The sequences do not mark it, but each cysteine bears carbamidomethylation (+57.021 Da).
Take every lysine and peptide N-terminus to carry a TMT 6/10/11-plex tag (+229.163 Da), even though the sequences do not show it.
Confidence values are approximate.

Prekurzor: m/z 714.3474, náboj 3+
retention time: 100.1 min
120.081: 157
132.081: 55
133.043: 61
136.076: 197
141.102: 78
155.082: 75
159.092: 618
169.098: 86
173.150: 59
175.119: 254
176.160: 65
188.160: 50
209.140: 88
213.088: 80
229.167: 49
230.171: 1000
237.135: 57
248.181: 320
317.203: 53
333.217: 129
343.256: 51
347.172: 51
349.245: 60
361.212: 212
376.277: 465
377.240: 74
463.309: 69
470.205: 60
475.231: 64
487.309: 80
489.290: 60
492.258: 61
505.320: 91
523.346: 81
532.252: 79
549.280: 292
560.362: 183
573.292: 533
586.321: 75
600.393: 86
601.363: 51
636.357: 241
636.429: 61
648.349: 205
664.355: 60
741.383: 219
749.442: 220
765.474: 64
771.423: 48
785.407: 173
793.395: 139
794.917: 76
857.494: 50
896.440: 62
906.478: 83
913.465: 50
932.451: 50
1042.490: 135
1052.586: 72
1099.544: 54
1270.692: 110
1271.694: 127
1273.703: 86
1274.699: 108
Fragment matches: Imm-Y (136.076); Imm-W (159.092); y(1) (175.119); tag ion (230.171); a(1) (333.217); b(1) (361.212); internal DPAW (470.205); y(4)-NH3 (475.231); y(4) (492.258); y(5)-NH3 (532.252); y(5) (549.280); b(3) (573.292); y(6) (648.349); b(5) (741.383); y(7) (785.407); y(8)-NH3 (896.440); y(8) (913.465); b(7) (1042.490); y(9) (1099.544)
Possible identities: {"MPDPAWDWQHVGPGYR": "almost certain, 99%"}
Mods: only the fixed ones; Molecular formula: C96[13C]4H138N25[15N]O25S; Calculated monoisotopic mass: 2140.0152 Da; Intensity explained: 50%; Backbone bonds with an ion: 10 of 15; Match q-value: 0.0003; Protein's organism: Mus musculus; Measured neutral mass: 2140.020 Da; Order not shown by the fragments: P2-D3, P4-A5, W6-D7, P13-Y15
Likely also present: FGTEELFK, charge 2, m/z 714.91; its peaks: y(1) (376.277); y(2) (523.346); y(3) (636.429); b(4) (664.355); y(4) (765.474); b(5) (793.395); b(6) (906.478); y(7) (1052.586)

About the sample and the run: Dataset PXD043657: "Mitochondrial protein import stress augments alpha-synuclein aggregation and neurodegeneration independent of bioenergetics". Sample species: Mus musculus. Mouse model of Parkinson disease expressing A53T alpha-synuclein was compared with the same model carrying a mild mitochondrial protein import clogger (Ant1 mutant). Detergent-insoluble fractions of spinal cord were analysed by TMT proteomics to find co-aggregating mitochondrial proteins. Experimental condition: material: spinal cord, Triton X-100 insoluble fraction; extract: 0.5% Triton X-100 insoluble fraction. Digestion protease: trypsin. The mass spectrometer was Orbitrap Fusion Lumos.